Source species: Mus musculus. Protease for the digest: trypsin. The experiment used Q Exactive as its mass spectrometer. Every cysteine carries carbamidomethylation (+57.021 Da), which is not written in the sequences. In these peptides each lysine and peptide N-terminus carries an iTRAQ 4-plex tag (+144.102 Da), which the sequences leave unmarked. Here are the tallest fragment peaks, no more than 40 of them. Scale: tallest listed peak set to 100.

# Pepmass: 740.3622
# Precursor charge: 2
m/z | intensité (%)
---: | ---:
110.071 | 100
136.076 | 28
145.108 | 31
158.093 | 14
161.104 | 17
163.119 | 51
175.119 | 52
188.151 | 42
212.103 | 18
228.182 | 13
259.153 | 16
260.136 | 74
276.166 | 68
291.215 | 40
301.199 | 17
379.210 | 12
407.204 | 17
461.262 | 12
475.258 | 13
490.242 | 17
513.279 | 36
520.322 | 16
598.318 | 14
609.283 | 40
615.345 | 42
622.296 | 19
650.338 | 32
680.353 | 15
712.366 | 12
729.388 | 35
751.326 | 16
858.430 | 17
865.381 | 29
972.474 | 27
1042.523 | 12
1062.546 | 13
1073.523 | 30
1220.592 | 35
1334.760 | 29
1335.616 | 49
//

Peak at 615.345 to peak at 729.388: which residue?
Gap: 114.043 | Match: asparagine (N) | Residue mass: 114.043

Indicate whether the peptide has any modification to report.
No, nothing to report.

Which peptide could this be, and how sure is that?
DFTNENPLETR [near certain]

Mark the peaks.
{"intact tag": 145.11, "y1-NH3+": 158.09, "y1+": 175.12, "NP internal": 212.10, "b1+": 260.14, "y2+": 276.17, "a2+": 379.21, "b2+": 407.20, "b3-H2O+": 490.24, "y5-NH3+": 598.32, "y5+": 615.35, "b4+": 622.30, "y6-NH3+": 712.37, "y6+": 729.39, "y7+": 858.43, "b6+": 865.38, "y8+": 972.47, "y9+": 1073.52, "y10+": 1220.59}

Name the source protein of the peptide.
Sodium/potassium-transporting ATPase subunit alpha-1 (Atp1a1, Q8VDN2), residues 230 to 240.

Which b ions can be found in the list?
b1, b2, b4 and b6.